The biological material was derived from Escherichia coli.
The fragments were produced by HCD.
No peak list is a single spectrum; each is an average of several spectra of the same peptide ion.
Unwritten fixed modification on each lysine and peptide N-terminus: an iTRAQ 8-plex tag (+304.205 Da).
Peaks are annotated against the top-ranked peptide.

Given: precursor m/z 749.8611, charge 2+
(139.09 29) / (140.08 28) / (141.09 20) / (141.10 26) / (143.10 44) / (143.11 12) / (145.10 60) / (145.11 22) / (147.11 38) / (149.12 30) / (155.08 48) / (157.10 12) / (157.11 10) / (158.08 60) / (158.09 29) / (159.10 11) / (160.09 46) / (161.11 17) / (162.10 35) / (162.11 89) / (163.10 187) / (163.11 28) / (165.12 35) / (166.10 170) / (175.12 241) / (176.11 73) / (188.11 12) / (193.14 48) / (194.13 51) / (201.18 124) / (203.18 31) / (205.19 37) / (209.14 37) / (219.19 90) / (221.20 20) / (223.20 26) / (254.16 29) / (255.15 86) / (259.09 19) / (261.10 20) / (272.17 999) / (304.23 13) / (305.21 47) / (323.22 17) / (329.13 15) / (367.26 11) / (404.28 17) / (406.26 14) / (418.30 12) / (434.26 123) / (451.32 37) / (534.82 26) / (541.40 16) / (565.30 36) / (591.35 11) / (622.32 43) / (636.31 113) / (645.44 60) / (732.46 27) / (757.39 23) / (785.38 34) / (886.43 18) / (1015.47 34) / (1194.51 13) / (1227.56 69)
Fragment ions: 175.12 y1, 272.17 y2, 434.26 b1, 565.30 b2, 622.32 b3, 785.38 b4, 886.43 b5, 1015.47 b6, 1227.56 b8, 157.11 y1-H2O, 158.09 y1-NH3, 254.16 y2-H2O, 255.15 y2-NH3, 406.26 a1, 757.39 a4, 305.21 intact tag
Leading candidate: EMGYTEPDPR, probability 99%
Calculated monoisotopic mass: 1497.7076 Da; Matched intensity: 48%; Backbone bonds with an ion: 8 of 9; Protein match: Bifunctional aspartokinase/homoserine dehydrogenase 1 (thrA, P00561); Taxon: Escherichia coli; Residues whose order the peaks leave open: P7-D8